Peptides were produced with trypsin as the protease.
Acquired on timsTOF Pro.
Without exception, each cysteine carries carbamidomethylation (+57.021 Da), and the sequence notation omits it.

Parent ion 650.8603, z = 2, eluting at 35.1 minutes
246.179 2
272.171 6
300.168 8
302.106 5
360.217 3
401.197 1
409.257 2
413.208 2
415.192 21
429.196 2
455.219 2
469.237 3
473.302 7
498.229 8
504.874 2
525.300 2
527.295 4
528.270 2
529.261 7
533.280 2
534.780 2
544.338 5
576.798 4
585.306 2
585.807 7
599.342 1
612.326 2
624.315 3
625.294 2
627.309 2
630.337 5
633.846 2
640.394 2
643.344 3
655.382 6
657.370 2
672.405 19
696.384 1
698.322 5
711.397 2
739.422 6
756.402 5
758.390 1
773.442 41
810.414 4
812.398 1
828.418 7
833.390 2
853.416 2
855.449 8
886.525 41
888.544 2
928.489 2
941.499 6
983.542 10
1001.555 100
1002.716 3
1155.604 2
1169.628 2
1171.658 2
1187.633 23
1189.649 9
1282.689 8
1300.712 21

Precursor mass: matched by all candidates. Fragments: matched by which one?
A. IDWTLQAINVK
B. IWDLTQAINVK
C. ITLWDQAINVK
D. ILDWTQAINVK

B.

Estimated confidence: high
Identified fragments:
  1001.555 y9
  886.525 y8
  773.442 y7
  1187.633 y10
  415.192 b3
  1300.712 prec
  672.405 y6
  983.542 y9-H2O
  300.168 b2
  585.807 y10-NH3²⁺
  828.418 b7
  473.302 y4
  941.499 b8
  272.171 a2
  544.338 y5
  810.414 b7-H2O
  360.217 y3
  528.270 b4
  246.179 y2
  585.306 y10-H2O²⁺
  1169.628 y10-H2O